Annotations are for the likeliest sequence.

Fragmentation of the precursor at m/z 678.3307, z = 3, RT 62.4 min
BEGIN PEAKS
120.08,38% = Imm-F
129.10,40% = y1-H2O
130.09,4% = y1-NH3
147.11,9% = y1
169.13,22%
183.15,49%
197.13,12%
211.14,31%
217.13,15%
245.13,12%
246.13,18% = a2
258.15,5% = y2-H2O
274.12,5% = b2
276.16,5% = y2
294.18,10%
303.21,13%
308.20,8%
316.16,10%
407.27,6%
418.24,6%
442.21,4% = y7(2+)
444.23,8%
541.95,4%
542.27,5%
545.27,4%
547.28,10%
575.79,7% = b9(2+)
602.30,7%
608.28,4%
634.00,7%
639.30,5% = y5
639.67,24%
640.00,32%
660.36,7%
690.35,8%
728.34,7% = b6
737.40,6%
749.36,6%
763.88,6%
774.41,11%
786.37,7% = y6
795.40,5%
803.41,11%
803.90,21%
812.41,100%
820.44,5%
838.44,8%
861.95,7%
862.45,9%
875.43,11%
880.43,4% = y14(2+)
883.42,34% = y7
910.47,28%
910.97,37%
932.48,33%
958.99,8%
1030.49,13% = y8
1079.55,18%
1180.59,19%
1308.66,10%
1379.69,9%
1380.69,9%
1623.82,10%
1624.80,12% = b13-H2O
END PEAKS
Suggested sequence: C[Carbamidomethyl]IKPNDFKFPFTFDEK (99%)
Mods: carbamidomethylation on C1; Cleavages seen: 8 of 15; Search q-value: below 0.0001; Order taken from the database: C1-I2, K3-D6, F7-K8, T12-D14
Probably co-isolated: LPPVPFAQTFGTNLEDRK [z=3] - b2 at 211.14, y2 at 303.21, b3 at 308.20, b4 at 407.27, y3 at 418.24, y4 at 547.28, y5 at 660.36, y8 at 932.48, y9 at 1079.55, y10 at 1180.59, y11 at 1308.66, y12 at 1379.69, y14 at 1623.82

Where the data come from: The study's record names Homo sapiens and Mus musculus. Conditions of this sample: strain: C57BL/6; material: cerebellum; genotype: wild type; extract: whole tissue lysate (8 M urea); method: Orbitrap Exploris 480. Enzyme used for proteolysis: trypsin. Precursors were fragmented using HCD.